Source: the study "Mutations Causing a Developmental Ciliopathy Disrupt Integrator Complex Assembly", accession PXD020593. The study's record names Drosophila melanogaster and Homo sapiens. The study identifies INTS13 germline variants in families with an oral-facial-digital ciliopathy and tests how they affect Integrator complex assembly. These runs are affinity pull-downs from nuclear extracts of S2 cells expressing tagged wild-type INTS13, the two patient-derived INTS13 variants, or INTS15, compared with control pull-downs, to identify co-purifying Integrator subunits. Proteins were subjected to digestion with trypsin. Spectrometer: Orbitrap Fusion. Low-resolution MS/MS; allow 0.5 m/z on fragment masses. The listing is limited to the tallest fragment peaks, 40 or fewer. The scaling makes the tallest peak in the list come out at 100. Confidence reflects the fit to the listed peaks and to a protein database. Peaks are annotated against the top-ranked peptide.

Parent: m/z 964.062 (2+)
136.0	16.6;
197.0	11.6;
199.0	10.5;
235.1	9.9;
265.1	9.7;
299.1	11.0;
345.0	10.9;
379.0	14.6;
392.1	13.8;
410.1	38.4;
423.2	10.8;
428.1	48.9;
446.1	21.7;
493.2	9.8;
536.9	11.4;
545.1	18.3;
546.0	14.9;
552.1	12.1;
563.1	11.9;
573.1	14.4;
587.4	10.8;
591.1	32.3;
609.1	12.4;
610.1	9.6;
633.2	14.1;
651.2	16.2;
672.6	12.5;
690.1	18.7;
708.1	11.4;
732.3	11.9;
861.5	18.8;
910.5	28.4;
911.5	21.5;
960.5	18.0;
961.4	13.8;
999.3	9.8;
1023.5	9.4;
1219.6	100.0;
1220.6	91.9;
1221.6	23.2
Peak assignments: y5 (587.4); y8 +PLI (910.5); y9 +L (1023.5); y11 +PV (1219.6); b3 +ETN (345.0); b4 +T (446.1); b5 +Y (609.1); b6 +V (708.1); b4-H2O (428.1); b5-H2O (591.1); b6-H2O (690.1); b9-H2O (999.3); imm(Y) (136.0); y11 M+1 (1220.6)
Top candidate: ETNTYVPVLPLIVEVLK, 90%
Modified residues: none | Matched intensity: 52% | Bond coverage: 7 of 16 | Protein's organism: Drosophila melanogaster | Order taken from the database: E1-N3, P7-V8, P10-I12, V13-K17